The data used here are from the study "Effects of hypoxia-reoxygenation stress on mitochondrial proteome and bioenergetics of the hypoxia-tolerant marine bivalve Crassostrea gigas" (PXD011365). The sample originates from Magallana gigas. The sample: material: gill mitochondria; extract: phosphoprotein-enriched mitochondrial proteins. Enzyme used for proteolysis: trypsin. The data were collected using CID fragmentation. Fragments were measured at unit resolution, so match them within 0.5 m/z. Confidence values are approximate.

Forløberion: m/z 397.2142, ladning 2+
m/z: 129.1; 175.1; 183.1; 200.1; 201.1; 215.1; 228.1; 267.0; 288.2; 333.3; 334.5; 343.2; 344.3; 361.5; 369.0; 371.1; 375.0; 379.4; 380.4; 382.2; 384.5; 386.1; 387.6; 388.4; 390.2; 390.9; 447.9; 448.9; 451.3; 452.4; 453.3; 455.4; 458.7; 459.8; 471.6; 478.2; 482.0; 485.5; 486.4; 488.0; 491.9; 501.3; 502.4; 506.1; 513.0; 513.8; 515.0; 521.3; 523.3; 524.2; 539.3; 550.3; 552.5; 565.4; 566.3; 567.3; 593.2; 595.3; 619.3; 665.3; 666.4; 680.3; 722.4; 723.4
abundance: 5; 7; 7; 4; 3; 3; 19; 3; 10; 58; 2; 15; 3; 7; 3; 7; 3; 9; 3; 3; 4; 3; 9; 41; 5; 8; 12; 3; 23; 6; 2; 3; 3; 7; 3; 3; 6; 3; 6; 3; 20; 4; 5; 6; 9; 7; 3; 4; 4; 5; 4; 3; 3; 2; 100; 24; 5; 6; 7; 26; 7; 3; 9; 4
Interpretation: AGVDYIR
Probability: 99%
Modified residues: none
Chemical formula: C35H56N10O11
Theoretical neutral mass: 792.4130 Da
Matched intensity: 61%
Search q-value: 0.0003
Neutral mass: 792.414 Da
Order not fixed by the main ion series: none
Annotation: 129.1: b2; 175.1: y1; 200.1: a3; 228.1: b3; 288.2: y2; 333.3: y5 2+; 343.2: b4; 388.4: prec-H2O 2+; 451.3: y3; 452.4: y3 isotope; 566.3: y4; 567.3: y4 isotope; 619.3: b6; 665.3: y5; 666.4: y5 isotope; 722.4: y6; 723.4: y6 isotope